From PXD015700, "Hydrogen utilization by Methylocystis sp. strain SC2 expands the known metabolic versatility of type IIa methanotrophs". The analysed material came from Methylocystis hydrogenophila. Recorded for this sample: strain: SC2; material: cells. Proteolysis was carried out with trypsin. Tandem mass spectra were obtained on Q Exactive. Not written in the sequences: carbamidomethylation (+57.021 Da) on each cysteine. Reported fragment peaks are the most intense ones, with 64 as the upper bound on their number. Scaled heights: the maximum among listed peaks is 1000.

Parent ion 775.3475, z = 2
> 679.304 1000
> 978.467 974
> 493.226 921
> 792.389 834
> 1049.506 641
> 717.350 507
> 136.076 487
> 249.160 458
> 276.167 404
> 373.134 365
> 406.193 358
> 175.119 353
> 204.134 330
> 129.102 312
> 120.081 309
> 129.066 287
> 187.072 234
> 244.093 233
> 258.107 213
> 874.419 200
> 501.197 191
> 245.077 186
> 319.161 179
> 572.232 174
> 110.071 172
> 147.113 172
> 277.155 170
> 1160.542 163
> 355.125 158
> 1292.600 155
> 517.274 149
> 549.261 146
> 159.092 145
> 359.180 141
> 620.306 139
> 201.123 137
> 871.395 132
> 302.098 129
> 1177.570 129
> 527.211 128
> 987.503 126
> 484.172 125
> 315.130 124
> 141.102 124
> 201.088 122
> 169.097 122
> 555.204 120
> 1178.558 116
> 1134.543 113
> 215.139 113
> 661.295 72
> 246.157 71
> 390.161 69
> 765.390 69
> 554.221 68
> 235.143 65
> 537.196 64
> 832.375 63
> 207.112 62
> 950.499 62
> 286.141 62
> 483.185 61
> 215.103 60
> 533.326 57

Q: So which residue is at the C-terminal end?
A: K (lysine).

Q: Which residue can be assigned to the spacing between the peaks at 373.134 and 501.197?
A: The match is glutamine (Q): gap 128.063, residue mass 128.059.

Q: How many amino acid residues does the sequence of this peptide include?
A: The peptide is 14 residues long.

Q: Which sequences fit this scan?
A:
1. AGQ(+0.98)DQAWLWSSDGK (0.98)

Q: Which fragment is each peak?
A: 129.066 -> b2, 129.102 -> y1-H2O, 147.113 -> y1, 159.092 -> imm W, 187.072 -> internal GQ(+0.98), 204.134 -> y2, 244.093 -> internal DQ, 245.077 -> internal Q(+0.98)D, 258.107 -> b3, 302.098 -> internal GQ(+0.98)D, 315.130 -> internal DQA, 319.161 -> y3, 355.125 -> b4-H2O, 373.134 -> b4, 406.193 -> y4, 483.185 -> b5-H2O, 484.172 -> b5-NH3, 493.226 -> y5, 501.197 -> b5, 554.221 -> b6-H2O, 555.204 -> b6-NH3, 572.232 -> b6, 661.295 -> y6-H2O, 679.304 -> y6, 792.389 -> y7, 871.395 -> b8, 978.467 -> y8, 1049.506 -> y9, 1160.542 -> y10-NH3, 1177.570 -> y10, 1292.600 -> y11

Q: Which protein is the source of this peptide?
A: Chaperone protein HtpG (htpG, A0ABX6EJZ7, Methylocystis rosea), residues 200 to 213.